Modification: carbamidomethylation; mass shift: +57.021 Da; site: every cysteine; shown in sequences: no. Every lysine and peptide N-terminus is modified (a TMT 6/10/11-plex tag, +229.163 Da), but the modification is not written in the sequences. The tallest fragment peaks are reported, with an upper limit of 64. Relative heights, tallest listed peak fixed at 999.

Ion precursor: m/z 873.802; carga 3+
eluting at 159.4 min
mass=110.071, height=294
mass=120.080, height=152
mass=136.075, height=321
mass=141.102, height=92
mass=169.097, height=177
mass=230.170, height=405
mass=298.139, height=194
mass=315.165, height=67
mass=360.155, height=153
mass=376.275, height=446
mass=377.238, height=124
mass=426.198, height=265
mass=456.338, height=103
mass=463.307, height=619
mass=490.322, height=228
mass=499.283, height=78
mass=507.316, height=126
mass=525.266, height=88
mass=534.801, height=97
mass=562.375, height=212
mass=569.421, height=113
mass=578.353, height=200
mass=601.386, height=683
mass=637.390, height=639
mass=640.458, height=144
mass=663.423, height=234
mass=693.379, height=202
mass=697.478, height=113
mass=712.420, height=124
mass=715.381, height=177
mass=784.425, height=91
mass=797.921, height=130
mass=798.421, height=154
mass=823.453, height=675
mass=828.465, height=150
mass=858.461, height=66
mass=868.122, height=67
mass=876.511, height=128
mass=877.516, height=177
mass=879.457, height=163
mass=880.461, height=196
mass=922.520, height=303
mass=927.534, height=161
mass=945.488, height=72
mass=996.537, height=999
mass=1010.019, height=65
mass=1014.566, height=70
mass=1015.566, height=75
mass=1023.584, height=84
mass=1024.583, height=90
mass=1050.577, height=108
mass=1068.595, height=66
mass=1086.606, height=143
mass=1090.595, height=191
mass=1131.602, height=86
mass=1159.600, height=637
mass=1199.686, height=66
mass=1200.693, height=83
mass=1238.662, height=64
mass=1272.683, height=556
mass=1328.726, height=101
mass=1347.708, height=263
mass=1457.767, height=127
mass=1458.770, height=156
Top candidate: FIFPFDYLPAEQVCTVSK
Assignment confidence: 99%
Matched intensity: 60%
Backbone bonds with an ion: 13 of 17
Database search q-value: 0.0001
Order not fixed by the main ion series: P4-D6, P9-E11
Fragment matches:
mass=110.071, height=294 <?>
mass=120.080, height=152 <imm(F)>
mass=136.075, height=321 <imm(Y)>
mass=141.102, height=92 <internal-PA-CO>
mass=169.097, height=177 <internal-PA>
mass=230.170, height=405 <tag ion>
mass=298.139, height=194 <internal-PAE>
mass=315.165, height=67 <?>
mass=360.155, height=153 <internal-PFD>
mass=376.275, height=446 <y1>
mass=377.238, height=124 <b1>
mass=426.198, height=265 <internal-PAEQ>
mass=456.338, height=103 <?>
mass=463.307, height=619 <y2>
mass=490.322, height=228 <b2>
mass=499.283, height=78 <?>
mass=507.316, height=126 <?>
mass=525.266, height=88 <internal-PAEQV>
mass=534.801, height=97 <?>
mass=562.375, height=212 <y3>
mass=569.421, height=113 <?>
mass=578.353, height=200 <?>
mass=601.386, height=683 <?>
mass=637.390, height=639 <b3>
mass=640.458, height=144 <?>
mass=663.423, height=234 <y4>
mass=693.379, height=202 <?>
mass=697.478, height=113 <?>
mass=712.420, height=124 <?>
mass=715.381, height=177 <?>
mass=784.425, height=91 <?>
mass=797.921, height=130 <?>
mass=798.421, height=154 <?>
mass=823.453, height=675 <y5>
mass=828.465, height=150 <?>
mass=858.461, height=66 <?>
mass=868.122, height=67 <prec-NH3+++>
mass=876.511, height=128 <?>
mass=877.516, height=177 <?>
mass=879.457, height=163 <?>
mass=880.461, height=196 <?>
mass=922.520, height=303 <y6>
mass=927.534, height=161 <?>
mass=945.488, height=72 <?>
mass=996.537, height=999 <b6>
mass=1010.019, height=65 <?>
mass=1014.566, height=70 <?>
mass=1015.566, height=75 <?>
mass=1023.584, height=84 <?>
mass=1024.583, height=90 <?>
mass=1050.577, height=108 <y7>
mass=1068.595, height=66 <?>
mass=1086.606, height=143 <?>
mass=1090.595, height=191 <?>
mass=1131.602, height=86 <a7>
mass=1159.600, height=637 <b7>
mass=1199.686, height=66 <?>
mass=1200.693, height=83 <?>
mass=1238.662, height=64 <?>
mass=1272.683, height=556 <b8>
mass=1328.726, height=101 <?>
mass=1347.708, height=263 <y10>
mass=1457.767, height=127 <?>
mass=1458.770, height=156 <?>
Probably mixed in: LLLAGYDDFNCNIWDAMK [z=3] - b2 456.34, y2 507.32, b3 569.42, y3 578.35, b4 640.46, y4 693.38, b5 697.48, y5 879.46, b8 1090.60

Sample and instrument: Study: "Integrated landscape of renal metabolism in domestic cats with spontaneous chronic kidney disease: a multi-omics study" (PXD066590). Source species: Felis catus. Experimental condition: material: kidney medulla. Digestion enzyme: trypsin. Measurements were performed with Orbitrap Fusion Lumos as the instrument.